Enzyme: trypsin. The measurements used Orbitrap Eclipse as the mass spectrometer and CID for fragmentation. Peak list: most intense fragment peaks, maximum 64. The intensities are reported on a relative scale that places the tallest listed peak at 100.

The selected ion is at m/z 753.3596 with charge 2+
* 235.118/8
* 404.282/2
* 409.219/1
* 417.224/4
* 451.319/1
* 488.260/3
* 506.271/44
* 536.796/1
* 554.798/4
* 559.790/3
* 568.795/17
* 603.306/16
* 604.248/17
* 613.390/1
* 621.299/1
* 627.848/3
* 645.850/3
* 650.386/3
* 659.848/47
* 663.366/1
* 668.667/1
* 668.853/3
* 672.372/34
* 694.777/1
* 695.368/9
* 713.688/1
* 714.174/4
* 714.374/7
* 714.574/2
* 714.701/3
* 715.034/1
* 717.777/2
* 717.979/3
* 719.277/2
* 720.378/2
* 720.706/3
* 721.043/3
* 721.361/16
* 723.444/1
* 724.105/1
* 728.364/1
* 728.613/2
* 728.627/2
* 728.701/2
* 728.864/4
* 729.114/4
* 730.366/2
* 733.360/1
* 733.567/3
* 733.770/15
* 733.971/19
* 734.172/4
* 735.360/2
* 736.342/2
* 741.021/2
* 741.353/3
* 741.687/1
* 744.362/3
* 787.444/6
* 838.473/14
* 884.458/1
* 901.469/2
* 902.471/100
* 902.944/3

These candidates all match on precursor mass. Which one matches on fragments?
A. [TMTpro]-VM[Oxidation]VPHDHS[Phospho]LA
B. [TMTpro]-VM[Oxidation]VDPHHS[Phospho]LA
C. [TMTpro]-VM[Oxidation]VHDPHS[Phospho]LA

Answer: C
Ion types: b and y; matched: 3 for A, 3 for B and 7 for C.

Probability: 99%
Fragment assignments: 235.118 PH internal | 404.282 b1 | 409.219 y4-H3PO4 | 506.271 y5-H3PO4 | 559.790 b7-H2O++ | 568.795 b7++ | 603.306 b8-H3PO4++ | 604.248 y5 | 621.299 y6-H3PO4 | 650.386 b3 | 659.848 b9-H3PO4++ | 719.277 y6 | 721.361 parent-CH4SO++ | 723.444 b4-CH4SO | 787.444 b4 | 838.473 b5-CH4SO | 884.458 b5-H2O | 902.471 b5